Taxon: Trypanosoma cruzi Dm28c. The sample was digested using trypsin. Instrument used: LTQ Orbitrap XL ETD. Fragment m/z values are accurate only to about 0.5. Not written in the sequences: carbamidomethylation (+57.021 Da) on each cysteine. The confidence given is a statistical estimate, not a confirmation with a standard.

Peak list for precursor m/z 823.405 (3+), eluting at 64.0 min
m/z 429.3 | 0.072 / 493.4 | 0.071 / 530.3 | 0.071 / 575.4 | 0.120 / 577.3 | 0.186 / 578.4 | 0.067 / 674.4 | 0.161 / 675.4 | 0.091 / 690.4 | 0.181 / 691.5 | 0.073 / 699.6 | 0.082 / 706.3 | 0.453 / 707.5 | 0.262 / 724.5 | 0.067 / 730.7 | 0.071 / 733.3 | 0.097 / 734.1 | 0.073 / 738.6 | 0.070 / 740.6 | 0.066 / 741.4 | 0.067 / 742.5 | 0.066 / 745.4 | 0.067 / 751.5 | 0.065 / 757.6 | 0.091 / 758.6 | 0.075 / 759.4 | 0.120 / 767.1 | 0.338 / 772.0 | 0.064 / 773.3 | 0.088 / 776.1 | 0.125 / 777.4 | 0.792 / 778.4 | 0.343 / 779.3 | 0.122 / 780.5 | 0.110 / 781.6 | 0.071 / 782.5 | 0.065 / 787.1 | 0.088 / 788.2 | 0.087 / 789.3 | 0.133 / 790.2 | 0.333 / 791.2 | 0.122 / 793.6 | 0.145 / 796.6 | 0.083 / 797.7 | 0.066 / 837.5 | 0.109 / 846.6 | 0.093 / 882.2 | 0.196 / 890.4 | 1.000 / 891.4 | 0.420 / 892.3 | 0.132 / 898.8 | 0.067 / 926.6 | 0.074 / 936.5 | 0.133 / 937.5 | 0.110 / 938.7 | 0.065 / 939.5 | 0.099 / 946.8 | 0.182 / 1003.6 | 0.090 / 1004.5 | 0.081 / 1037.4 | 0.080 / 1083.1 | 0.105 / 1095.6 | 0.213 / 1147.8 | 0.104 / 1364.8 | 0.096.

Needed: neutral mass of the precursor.
Evaluating 3 × (m/z − 1.00728) gives 2467.193 Da.

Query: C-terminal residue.
Arginine, symbol R.

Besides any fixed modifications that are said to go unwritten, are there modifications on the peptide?
The answer is no.

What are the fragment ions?
y4 = 577.3, y5 +E = 706.3, y6 +A = 777.4, y7 +L = 890.4, y8 +I = 1003.6, y13(2+) = 767.1, b5 = 575.4, b6 +V = 674.4, b8 +DF = 936.5, b12 = 1364.8, b13(2+) +T = 733.3, b14(2+) +I = 790.2, b15(2+) +L = 846.6, b16(2+) +A = 882.2, b17(2+) +E = 946.8, b19(2+) +CL = 1083.1, b20(2+) +E = 1147.8, y6-H2O = 759.4, b13-H2O(2+) = 724.5, b15-H2O(2+) = 837.5, y4 M+1 = 578.4, b6 M+1 = 675.4, y5 M+1 = 707.5, y6 M+1 = 778.4, y7 M+1 = 891.4

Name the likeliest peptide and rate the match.
VKEFAVDFPTDDTILAECLER
How sure: very strong

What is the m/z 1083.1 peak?
Ion: b19(2+). m/z: 1083.1. Corresponds to the first 19 residues (VKEFAVDFPTDDTILAECL), charge 2+.

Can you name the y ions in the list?
y4, y5, y6, y7, y8 and y13.